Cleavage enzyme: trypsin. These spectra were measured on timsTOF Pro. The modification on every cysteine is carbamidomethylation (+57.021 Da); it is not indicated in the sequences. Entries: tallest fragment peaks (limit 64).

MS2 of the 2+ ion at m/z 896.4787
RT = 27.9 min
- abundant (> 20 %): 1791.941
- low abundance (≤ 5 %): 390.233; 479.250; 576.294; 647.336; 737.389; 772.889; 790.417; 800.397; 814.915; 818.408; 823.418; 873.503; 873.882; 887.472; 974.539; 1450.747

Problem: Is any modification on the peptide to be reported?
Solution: Modifications to report: none.

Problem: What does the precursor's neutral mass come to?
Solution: Computed: 1790.943 Da. Method: (m/z − 1.00728) × 2.

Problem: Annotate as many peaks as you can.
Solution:
ion	m/z
y4	390.233
y6	576.294
y7	647.336
y9	873.503
y10	974.539
y14	1450.747
y15 2+	790.417
b4	479.250
b7	818.408
b14 2+	737.389
b15 2+	772.889
b16 2+	823.418
b7-H2O	800.397
p-H2O 2+	887.472
p	1791.941

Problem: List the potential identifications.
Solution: VLEHTTHTLLAGEAATK
ID confidence: very strong

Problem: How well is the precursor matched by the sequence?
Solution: m/z (calc) = 896.4836; error = -5.5 ppm.